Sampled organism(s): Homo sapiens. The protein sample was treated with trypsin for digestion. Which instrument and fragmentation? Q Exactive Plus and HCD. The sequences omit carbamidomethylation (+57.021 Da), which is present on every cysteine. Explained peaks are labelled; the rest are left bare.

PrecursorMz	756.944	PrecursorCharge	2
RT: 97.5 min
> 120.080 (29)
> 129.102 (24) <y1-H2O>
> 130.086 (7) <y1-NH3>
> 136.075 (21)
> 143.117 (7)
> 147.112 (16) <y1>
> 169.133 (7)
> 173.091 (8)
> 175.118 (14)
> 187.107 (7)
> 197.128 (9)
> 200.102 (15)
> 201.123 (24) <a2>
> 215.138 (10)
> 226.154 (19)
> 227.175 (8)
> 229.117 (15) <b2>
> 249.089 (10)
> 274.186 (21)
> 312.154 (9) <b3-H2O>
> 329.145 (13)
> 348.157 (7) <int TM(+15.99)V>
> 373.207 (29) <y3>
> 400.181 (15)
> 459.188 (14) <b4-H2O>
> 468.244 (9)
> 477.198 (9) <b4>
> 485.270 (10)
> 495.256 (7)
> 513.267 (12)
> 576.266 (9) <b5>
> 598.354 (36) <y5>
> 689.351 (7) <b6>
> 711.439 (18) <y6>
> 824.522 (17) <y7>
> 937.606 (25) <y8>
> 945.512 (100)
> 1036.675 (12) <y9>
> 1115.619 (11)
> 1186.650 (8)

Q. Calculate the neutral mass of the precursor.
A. 1511.873 Da = 2 × (m/z − 1.00728).

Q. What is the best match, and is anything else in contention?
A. DITM(+15.99)VLILPKPEK
Certainty: strong, 90%
Next best: n/a

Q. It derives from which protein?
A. Antithrombin-III (SERPINC1, P01008), residues 310 to 322.

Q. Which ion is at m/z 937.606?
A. The peak at m/z 937.606 is y8: the last 8 residues (LILPKPEK), charge 1+.

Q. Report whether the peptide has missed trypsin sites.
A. Zero.

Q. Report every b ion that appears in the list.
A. b2, b4, b5 and b6.